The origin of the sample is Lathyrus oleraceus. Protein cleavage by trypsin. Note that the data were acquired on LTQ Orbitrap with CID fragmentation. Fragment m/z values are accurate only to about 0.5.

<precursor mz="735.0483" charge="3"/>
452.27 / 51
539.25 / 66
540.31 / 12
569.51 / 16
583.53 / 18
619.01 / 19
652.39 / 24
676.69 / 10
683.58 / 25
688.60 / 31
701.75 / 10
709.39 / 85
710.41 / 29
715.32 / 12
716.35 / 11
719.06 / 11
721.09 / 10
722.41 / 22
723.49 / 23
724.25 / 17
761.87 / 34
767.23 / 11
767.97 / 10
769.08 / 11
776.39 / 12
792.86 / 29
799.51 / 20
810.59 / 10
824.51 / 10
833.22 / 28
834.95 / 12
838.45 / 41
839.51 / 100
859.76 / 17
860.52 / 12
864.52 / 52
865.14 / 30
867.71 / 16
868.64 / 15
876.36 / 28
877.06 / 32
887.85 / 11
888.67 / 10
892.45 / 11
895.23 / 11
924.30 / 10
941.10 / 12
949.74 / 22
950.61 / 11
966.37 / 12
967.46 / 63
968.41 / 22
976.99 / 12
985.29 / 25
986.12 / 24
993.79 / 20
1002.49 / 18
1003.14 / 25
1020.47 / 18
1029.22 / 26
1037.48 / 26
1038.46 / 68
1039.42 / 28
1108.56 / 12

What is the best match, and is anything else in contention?
AKPAVEDVNQLAEEGLSFASK
Certainty: very strong

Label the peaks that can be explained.
452.27 -> y4 | 539.25 -> y5 | 540.31 -> y5 iso1 | 583.53 -> b11++ | 619.01 -> b12++ | 652.39 -> y6 | 683.58 -> b13++ | 709.39 -> y7 | 710.41 -> y7 iso1 | 776.39 -> b15++ | 833.22 -> b16++ | 838.45 -> y8 | 876.36 -> b17++ | 967.46 -> y9 | 968.41 -> y9 iso1 | 1002.49 -> y19++ | 1029.22 -> b20++ | 1038.46 -> y10 | 1039.42 -> y10 iso1

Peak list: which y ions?
y4, y5, y6, y7, y8, y9, y10 and y19.

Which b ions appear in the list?
b11, b12, b13, b15, b16, b17 and b20.

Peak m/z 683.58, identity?
Identity of m/z 683.58: b13++ - the first 13 residues (AKPAVEDVNQLAE), charge 2+.